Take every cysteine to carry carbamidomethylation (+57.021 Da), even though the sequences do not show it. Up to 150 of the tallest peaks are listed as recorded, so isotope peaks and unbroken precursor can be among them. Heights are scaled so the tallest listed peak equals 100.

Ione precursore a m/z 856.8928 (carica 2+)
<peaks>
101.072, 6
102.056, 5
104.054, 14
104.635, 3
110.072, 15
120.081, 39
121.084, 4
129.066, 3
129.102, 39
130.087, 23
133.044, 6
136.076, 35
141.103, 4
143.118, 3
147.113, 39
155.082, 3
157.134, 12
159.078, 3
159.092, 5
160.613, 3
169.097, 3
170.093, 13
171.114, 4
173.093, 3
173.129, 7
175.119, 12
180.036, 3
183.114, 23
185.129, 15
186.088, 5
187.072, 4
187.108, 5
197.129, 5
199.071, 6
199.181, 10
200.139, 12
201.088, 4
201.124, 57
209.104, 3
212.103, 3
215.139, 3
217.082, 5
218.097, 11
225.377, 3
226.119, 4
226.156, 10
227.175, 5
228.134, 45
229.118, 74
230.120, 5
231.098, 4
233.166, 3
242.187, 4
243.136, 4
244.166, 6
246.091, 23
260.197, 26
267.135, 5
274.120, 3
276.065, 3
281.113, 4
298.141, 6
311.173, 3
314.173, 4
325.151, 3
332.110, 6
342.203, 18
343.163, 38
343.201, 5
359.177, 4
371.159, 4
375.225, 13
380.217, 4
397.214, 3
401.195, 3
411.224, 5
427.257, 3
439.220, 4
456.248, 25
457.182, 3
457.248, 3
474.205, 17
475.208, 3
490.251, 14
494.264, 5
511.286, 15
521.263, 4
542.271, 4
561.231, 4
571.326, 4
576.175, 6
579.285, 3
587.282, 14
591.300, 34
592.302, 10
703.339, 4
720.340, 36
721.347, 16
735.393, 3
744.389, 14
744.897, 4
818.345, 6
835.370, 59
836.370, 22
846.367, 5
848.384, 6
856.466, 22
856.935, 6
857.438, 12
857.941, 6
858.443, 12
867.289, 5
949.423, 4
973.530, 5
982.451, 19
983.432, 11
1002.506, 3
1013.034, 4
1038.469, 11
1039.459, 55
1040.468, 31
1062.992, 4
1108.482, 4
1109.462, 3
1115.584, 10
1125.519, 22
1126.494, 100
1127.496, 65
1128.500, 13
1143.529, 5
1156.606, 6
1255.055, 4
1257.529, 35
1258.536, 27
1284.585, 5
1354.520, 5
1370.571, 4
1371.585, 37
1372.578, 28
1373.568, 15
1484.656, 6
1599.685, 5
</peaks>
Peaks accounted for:
mz,ion
147.113,y1 +K
260.197,y2 +L
375.225,y3 +D
490.251,y4 +D
591.300,y5 +T
720.340,y6 +E
835.370,y7 +N(deam)
1039.459,y9 +GF
1126.494,y10 +S
1257.529,y11 +M
1371.585,y12 +N
1484.656,y13 +I
1599.685,y14 +D
229.118,b2 +ID
342.203,b3 +I
456.248,b4 +N
587.282,b5 +M
129.102,y1-H2O
130.087,y1-NH3
242.187,y2-H2O
818.345,y7-NH3
1108.482,y10-H2O
1109.462,y10-NH3
439.220,b4-NH3
201.124,a2
848.384,p-NH3²⁺
199.071,int(TD-H2O)
200.139,int(IN-CO)
217.082,int(TD)
218.097,int(NM-CO)
228.134,int(IN)
231.098,int(ET)
246.091,int(NM)
332.110,int(TDD)
343.163,int(DIN)
359.177,int(INM)
474.205,int(DINM)
102.056,imm(E)
104.054,imm(M)
120.081,imm(F)
121.084,imm(F) M+1
230.120,b2 M+1
457.248,b4 M+1
475.208,int(DINM) M+1
592.302,y5 M+1
721.347,y6 M+1
836.370,y7 M+1
1040.468,y9 M+1
1127.496,y10 M+1
1128.500,y10 M+2
1258.536,y11 M+1
1372.578,y12 M+1
Best hit: IDINMSGFN(deam)ETDDLK - secure
Formula: C72H113N17O29S | Theoretical neutral mass: 1711.7611 Da | Error: +5.8 ppm | Explained intensity: 67% | Protein match: Plastin-3 (PLS3, P13797) | Residues whose order the peaks leave open: G7-F8

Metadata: Sample source (organism): Homo sapiens. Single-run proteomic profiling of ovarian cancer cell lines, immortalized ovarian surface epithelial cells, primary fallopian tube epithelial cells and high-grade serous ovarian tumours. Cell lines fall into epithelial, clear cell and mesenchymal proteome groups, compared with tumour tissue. Sample conditions: material: cell line; strain: IGROV1CP. Enzyme: trypsin. Fragmentation technique: HCD.